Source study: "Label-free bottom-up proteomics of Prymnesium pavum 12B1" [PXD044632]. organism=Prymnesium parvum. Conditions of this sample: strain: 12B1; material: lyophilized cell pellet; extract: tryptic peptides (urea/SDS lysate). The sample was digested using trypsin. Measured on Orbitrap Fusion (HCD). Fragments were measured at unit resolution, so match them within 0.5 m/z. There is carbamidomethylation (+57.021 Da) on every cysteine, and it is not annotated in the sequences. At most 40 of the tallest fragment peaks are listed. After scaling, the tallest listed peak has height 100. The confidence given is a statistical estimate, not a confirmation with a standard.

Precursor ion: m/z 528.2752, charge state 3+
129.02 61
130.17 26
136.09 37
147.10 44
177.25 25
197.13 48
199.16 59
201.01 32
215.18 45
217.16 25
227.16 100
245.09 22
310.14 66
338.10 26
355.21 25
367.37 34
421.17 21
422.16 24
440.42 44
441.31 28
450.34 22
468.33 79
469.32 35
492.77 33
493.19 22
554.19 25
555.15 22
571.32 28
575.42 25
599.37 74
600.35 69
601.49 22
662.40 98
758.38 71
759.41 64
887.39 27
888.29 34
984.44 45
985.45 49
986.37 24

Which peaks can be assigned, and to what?
y1-18 at 129.02, imm(Y) at 136.09, y1 at 147.10, y2 at 310.14, b3 at 355.21, y3-18 at 421.17, y3-17 at 422.16, b4-18 at 450.34, b4 at 468.33, y8(2+) at 492.77, y4 at 554.19, a5 at 571.32, b5 at 599.37, y6 at 758.38, y7 at 887.39, y8 at 984.44

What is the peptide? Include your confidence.
1) KLLLMPEGFDEYK	0.99